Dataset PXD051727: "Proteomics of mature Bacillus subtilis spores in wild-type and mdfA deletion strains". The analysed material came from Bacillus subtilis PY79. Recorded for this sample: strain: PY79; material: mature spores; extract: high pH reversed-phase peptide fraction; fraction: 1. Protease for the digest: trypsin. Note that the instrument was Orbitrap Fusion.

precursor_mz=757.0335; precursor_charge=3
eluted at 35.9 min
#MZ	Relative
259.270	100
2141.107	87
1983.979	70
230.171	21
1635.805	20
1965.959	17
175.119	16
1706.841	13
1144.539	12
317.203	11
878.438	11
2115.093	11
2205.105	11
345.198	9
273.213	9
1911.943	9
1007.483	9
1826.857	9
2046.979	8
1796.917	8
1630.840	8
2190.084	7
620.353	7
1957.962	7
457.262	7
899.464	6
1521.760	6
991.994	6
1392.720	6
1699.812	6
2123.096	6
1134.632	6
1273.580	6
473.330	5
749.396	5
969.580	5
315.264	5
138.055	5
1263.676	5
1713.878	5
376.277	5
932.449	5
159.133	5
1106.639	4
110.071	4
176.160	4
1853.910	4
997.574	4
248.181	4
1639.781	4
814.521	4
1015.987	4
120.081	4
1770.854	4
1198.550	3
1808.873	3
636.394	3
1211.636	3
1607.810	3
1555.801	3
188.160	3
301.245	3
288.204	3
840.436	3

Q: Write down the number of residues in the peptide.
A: 14 residues in total.

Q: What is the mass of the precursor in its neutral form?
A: Mass (neutral) 2268.079 Da, computed as (m/z − 1.00728) × 3.

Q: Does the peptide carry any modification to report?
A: Yes, a TMT 6/10/11-plex tag on the N-terminus, oxidation on M2, oxidation on M3 and a TMT 6/10/11-plex tag on K4.

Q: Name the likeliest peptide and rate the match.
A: {"[TMT6plex]-DM[Oxidation]M[Oxidation]K[TMT6plex]EHEEENAFLR": "good"}

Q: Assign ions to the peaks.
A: intact tag (230.171) | y1 (175.119) | y9 (1144.539) | a1 (317.203) | y7 (878.438) | b1 (345.198) | y8 (1007.483) | y11 (1630.840) | y5 (620.353) | b10-CH4SO (1699.812) | y10 (1273.580) | y6 (749.396) | y12-CH4SO (1713.878) | imm H (110.071) | imm F (120.081) | y2 (288.204)

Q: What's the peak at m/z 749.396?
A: The signal at m/z 749.396 corresponds to y6, namely the last 6 residues (ENAFLR), charge 1+.

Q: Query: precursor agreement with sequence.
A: The error is -5.9 ppm, given a calculated m/z of 757.0380.